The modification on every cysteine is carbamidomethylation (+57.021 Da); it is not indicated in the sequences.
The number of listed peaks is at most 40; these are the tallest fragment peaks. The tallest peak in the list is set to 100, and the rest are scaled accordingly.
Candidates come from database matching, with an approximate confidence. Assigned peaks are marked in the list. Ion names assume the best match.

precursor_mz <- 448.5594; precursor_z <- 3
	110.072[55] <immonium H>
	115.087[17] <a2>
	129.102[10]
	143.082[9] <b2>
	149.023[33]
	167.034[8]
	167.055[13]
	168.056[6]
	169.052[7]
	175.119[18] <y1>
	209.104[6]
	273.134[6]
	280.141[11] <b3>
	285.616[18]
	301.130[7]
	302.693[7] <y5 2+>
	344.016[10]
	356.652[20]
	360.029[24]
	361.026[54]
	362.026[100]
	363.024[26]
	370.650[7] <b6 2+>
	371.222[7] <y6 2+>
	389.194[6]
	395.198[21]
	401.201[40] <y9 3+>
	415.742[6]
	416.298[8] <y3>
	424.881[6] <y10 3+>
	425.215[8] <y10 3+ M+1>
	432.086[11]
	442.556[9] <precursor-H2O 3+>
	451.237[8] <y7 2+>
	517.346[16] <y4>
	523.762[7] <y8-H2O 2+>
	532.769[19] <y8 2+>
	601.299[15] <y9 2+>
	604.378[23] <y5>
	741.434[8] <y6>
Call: AAHYCHSTLKR
Est. probability: 0.99
Elemental formula: C57H90N20O16S
Protein's organism: Homo sapiens
Precursor neutral mass: 1342.656 Da
Order not fixed by the main ion series: L9-K10

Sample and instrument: The biological source of the sample is Homo sapiens. Conditions of this sample: strain: MCF7; material: exosomes. Acquisition instrument: Q Exactive.